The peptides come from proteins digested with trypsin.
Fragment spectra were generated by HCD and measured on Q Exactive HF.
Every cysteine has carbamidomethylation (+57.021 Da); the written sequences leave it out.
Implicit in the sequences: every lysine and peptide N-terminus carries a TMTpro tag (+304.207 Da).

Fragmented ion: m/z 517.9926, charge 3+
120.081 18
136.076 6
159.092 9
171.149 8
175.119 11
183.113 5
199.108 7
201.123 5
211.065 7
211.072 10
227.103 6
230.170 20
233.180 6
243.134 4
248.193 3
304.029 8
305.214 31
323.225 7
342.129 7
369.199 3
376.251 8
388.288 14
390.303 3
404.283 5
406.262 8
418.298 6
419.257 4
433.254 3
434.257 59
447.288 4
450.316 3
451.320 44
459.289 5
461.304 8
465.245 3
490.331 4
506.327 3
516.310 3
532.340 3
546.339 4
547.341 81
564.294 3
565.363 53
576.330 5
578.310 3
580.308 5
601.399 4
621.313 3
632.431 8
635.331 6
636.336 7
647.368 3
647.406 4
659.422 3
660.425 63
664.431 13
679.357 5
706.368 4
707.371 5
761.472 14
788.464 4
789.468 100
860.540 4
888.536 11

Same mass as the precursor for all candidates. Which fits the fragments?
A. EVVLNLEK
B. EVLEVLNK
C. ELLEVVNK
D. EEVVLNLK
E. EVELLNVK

Option C, ELLEVVNK. How many b and y ions does each candidate match? 2 for A, 3 for B, 8 for C, 2 for D and 4 for E.

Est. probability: 0.99
Fragment assignments:
451.320,y1+
565.363,y2+
664.431,y3+
434.257,b1+
547.341,b2+
660.425,b3+
789.468,b4+
888.536,b5+
647.406,y3-NH3+
406.262,a1+
632.431,a3+
761.472,a4+
860.540,a5+
243.134,LE internal
305.214,whole tag